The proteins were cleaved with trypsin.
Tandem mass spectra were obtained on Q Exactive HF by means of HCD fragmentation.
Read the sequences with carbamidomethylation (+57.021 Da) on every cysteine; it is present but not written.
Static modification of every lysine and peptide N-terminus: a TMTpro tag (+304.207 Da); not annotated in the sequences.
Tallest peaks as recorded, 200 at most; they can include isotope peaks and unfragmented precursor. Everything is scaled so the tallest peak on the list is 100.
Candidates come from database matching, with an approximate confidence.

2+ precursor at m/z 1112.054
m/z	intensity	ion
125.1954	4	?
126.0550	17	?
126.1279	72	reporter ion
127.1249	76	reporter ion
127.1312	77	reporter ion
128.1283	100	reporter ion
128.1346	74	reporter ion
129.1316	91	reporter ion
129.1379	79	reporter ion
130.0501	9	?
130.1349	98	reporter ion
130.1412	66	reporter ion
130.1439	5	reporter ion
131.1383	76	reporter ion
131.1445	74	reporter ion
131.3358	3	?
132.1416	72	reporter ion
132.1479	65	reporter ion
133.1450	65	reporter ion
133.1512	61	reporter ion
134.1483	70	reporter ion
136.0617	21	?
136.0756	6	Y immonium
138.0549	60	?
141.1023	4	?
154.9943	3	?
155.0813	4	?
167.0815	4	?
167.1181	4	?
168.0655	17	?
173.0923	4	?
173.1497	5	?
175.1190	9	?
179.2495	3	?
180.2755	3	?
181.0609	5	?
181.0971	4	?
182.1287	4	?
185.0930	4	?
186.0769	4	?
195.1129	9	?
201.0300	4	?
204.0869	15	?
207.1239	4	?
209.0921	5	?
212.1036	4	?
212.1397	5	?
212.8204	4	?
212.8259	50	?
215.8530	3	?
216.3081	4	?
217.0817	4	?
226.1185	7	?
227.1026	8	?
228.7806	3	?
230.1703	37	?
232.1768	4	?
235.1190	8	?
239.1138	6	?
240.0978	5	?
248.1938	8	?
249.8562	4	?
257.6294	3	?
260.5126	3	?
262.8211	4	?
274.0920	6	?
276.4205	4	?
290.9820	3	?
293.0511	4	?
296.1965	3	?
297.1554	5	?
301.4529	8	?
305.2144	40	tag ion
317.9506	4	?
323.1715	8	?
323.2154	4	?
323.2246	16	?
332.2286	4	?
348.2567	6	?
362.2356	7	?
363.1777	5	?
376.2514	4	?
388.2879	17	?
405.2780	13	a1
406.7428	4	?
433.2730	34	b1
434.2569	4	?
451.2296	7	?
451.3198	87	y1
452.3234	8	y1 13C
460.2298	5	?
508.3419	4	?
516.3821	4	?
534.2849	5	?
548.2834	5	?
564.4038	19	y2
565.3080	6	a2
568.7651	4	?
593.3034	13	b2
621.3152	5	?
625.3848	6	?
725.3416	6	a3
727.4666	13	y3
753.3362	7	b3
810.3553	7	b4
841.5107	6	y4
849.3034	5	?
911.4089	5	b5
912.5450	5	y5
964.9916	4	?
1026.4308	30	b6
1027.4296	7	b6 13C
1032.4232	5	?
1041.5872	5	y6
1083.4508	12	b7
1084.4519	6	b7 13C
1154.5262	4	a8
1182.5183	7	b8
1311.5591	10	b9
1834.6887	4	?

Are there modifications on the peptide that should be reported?
No reportable modification.

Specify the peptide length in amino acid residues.
It has 14 residues.

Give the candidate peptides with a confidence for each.
  QCCGTDGVEANYIK - 0.99

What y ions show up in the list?
y1, y2, y3, y4, y5 and y6.